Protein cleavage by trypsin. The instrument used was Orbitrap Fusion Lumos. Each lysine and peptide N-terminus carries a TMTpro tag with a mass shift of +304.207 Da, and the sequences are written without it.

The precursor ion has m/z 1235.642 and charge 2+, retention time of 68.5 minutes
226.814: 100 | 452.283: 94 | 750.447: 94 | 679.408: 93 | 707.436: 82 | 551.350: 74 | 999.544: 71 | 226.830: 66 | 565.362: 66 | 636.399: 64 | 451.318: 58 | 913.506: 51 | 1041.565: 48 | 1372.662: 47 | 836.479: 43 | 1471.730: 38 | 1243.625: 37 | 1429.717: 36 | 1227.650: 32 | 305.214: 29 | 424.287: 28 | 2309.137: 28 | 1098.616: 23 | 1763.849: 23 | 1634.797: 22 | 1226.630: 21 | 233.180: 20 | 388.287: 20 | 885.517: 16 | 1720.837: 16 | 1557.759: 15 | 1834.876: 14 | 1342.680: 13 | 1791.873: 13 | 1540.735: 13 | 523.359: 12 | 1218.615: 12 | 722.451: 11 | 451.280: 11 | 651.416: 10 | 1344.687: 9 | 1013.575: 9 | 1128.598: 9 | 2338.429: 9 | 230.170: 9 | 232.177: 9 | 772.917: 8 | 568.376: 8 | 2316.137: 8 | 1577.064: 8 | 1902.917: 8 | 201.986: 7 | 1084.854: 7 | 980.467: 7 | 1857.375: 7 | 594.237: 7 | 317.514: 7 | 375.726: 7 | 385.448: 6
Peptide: FVQAYQSDEVYEAANK (99%)
Chemical formula: C99[13C]14H170N22[15N]4O35; Observed mass: 2469.269 Da; Order not shown by the fragments: none
Interpreted peaks: intact tag at 305.21; a1 at 424.29; y1 at 451.32; b1 at 452.28; a2 at 523.36; b2 at 551.35; y2 at 565.36; y3 at 636.40; a3 at 651.42; b3 at 679.41; y4 at 707.44; a4 at 722.45; b4 at 750.45; y5 at 836.48; a5 at 885.52; b5 at 913.51; y6 at 999.54; a6 at 1013.58; b6 at 1041.57; y7 at 1098.62; b7 at 1128.60; parent-18(2+) at 1226.63; y8 at 1227.65; b8 at 1243.63; y9 at 1342.68; b9 at 1372.66; y10 at 1429.72; b10 at 1471.73; y11-17 at 1540.74; y11 at 1557.76; b11 at 1634.80; y12 at 1720.84; b12 at 1763.85; y13 at 1791.87; b13 at 1834.88; y14-17 at 1902.92